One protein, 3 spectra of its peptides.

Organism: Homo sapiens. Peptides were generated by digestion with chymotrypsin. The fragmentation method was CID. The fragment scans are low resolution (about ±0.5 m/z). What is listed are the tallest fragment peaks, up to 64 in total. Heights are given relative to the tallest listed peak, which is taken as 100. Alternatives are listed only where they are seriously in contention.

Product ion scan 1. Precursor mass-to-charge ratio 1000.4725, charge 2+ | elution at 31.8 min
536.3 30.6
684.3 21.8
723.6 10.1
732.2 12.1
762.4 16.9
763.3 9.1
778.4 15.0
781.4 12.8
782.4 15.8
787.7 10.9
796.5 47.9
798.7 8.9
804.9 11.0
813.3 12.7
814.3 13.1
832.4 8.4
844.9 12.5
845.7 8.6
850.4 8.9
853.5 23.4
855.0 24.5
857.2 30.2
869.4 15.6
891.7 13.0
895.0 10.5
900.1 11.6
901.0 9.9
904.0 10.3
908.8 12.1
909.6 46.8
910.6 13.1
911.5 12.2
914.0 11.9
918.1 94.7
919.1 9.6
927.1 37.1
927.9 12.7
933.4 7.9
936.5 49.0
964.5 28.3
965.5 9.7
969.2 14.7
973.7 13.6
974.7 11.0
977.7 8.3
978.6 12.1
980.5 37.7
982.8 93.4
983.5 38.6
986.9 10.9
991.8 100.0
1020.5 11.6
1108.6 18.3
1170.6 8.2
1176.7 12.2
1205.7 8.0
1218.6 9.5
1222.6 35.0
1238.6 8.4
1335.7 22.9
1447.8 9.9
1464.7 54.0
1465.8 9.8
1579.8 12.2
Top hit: KYEDEINKRTNAENEF, almost certain, 99%
Ion assignments:
536.3 b4
778.4 b6
796.5 b13++
853.5 b14++
855.0 y14++
918.1 b15++
936.5 y15++
980.5 y8
991.8 precursor-H2O++
1020.5 b8
1108.6 y9
1176.7 b9
1205.7 y10-NH3
1222.6 y10
1335.7 y11
1464.7 y12
1465.8 y12 iso1
1579.8 y13

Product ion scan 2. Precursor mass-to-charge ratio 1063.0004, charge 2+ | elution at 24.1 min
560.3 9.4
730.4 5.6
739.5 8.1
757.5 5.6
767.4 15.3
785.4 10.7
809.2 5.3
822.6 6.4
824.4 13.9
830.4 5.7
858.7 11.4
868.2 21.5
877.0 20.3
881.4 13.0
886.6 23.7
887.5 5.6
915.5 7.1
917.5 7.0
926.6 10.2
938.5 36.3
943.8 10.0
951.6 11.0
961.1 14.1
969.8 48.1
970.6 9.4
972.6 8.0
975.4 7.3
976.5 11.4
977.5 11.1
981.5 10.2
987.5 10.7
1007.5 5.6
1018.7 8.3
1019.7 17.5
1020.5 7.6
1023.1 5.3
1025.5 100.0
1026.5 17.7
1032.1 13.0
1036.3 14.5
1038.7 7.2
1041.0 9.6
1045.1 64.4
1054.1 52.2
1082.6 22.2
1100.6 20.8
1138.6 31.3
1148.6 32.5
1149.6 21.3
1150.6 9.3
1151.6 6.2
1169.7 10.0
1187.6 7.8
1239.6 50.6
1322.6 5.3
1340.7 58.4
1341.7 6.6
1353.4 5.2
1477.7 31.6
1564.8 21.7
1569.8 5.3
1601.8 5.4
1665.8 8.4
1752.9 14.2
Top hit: SVSVSTSHTTISGGGSRGGGGGGY, almost certain, 99%
Ion assignments:
730.4 y17-H2O++
739.5 y17++
757.5 a8
767.4 y9 or b8-H2O
785.4 b8
824.4 y10
868.2 y20-H2O++
877.0 y20++
881.4 y11
886.6 b9
887.5 b9 iso1
915.5 b21++
917.5 y21-H2O++
926.6 y21++
938.5 y12
961.1 y22-H2O++
969.8 y22++
972.6 b23++
987.5 b10
1007.5 y13-H2O
1019.7 y23++
1025.5 y13
1026.5 y13 iso1
1054.1 precursor-H2O++
1082.6 b11-H2O
1100.6 b11
1138.6 y14
1169.7 b12-H2O
1187.6 b12
1239.6 y15
1322.6 y16-H2O
1340.7 y16
1477.7 y17
1564.8 y18
1601.8 b17
1665.8 y19
1752.9 y20

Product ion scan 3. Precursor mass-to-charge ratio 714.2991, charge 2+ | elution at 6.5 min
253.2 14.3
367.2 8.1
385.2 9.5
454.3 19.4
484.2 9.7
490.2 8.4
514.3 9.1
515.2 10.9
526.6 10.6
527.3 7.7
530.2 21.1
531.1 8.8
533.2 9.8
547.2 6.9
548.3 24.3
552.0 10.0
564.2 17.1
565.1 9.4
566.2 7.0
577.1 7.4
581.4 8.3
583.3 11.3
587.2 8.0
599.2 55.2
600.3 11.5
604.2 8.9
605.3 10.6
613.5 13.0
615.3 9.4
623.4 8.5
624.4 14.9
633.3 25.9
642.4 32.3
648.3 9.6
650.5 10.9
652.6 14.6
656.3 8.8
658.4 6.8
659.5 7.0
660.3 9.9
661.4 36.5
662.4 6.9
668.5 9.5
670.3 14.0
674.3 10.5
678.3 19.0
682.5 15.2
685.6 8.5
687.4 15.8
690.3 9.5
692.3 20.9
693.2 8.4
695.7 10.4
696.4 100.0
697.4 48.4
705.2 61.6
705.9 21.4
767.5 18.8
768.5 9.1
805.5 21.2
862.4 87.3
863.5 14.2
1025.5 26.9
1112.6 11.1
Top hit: GSGGGSYGSGGGGGGGRGS, almost certain, 99%
Ion assignments:
385.2 b6-H2O
490.2 y6
547.2 y7
548.3 b7-H2O
605.3 b8-H2O
623.4 b8
633.3 b17++ or y17-H2O++
642.4 y17++
661.4 y9
662.4 y9 iso1
692.3 b9-H2O
693.2 b9-H2O iso1
705.2 precursor-H2O++
805.5 y11
862.4 y12
863.5 y12 iso1
1025.5 y13
1112.6 y14

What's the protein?
Keratin, type II cytoskeletal 1 (KRT1, P04264).

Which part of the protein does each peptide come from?
KYEDEINKRTNAENEF (269-284), SVSVSTSHTTISGGGSRGGGGGGY (502-525), GSGGGSYGSGGGGGGGRGS (533-551).

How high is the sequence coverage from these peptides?
9% of the protein: 59 of 644 residues.